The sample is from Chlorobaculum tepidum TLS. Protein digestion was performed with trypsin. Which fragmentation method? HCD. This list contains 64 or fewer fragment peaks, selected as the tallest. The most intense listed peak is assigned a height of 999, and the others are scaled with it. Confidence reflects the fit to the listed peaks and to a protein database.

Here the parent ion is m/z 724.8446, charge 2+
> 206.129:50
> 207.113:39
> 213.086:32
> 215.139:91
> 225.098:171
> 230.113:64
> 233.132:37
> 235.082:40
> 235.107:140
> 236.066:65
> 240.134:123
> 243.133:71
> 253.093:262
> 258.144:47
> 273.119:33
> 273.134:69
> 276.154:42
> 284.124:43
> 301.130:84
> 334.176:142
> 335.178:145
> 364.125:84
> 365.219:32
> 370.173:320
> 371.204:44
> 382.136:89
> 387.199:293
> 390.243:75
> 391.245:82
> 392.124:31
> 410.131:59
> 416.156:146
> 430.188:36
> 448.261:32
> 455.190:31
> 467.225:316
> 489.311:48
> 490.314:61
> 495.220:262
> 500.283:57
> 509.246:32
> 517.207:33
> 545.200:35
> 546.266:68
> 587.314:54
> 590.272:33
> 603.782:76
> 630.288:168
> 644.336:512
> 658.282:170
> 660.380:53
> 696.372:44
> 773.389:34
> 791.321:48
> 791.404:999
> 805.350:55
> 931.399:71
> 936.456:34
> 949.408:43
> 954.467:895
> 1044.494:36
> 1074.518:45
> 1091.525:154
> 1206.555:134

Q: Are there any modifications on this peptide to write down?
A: No, none to report.

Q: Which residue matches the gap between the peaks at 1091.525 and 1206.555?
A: The distance between the peaks is 115.030, which fits the residue mass of aspartate (D), 115.027.

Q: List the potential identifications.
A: LEDHYFGSIPDR (99%)

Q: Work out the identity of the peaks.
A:
213.086 → int PD
215.139 → a(2)
225.098 → int DH-CO
240.134 → int GSI-H2O
243.133 → b(2)
253.093 → int DH
258.144 → int GSI
273.119 → y(2)-NH3
273.134 → int HY-CO
301.130 → int HY
364.125 → int EDH-H2O
370.173 → y(3)-NH3
382.136 → int EDH
387.199 → y(3)
416.156 → int DHY
455.190 → int YFGS
467.225 → a(4)
495.220 → b(4)
500.283 → y(4)
545.200 → int EDHY
546.266 → y(9)++
587.314 → y(5)
603.782 → y(10)++
630.288 → a(5)
644.336 → y(6)
658.282 → b(5)
773.389 → y(7)-H2O
791.404 → y(7)
805.350 → b(6)
931.399 → b(8)-H2O
936.456 → y(8)-H2O
949.408 → b(8)
954.467 → y(8)
1091.525 → y(9)
1206.555 → y(10)

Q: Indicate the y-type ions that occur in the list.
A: y3, y4, y5, y6, y7, y8, y9 and y10.

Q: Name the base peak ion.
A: Ion: y(7). m/z: 791.404. Corresponds to the last 7 residues (FGSIPDR), charge 1+.